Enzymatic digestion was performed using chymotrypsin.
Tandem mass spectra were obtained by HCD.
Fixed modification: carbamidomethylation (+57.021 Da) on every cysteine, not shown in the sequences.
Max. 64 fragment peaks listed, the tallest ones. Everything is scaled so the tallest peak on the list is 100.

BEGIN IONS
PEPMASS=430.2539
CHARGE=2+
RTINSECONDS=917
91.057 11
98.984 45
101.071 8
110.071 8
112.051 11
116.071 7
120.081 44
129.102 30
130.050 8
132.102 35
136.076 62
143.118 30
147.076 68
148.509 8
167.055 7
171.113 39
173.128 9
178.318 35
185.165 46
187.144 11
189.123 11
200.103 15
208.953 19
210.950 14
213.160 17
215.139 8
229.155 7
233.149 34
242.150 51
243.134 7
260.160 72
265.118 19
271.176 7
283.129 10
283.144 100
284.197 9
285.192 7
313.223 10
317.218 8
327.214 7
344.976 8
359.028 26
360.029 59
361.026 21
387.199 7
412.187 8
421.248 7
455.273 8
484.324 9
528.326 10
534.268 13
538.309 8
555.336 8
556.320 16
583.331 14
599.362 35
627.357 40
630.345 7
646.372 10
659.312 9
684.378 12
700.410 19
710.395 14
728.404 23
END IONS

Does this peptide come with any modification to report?
Nope.

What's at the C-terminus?
The residue is leucine or isoleucine (L/I).

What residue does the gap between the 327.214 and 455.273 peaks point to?
Observed difference: 128.059. Matching residue: glutamine (Q). Residue mass: 128.059.

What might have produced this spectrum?
GLRQTATL
P(correct): 99%

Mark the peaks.
y1 (132.102), y2 (233.149), b2 (171.113), b3 (327.214), b4 (455.273), b5 (556.320), b6 (627.357), b7 (728.404), y2-H2O (215.139), b5-H2O (538.309), b7-H2O (710.395), a2 (143.118), a5 (528.326), a6 (599.362), a7 (700.410), p-H2O++ (421.248), imm(Q) (101.071)

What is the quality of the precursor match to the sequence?
Error in ppm: +1.1 (calculated m/z 430.2534).

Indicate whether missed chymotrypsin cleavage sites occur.
missed=1; after L2.

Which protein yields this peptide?
Immunoglobulin lambda variable 10-54 (IGLV10-54, A0A075B6I4), residues 32 to 39.

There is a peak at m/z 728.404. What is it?
The ion b7 accounts for m/z 728.404: the first 7 residues (GLRQTAT), charge 1+.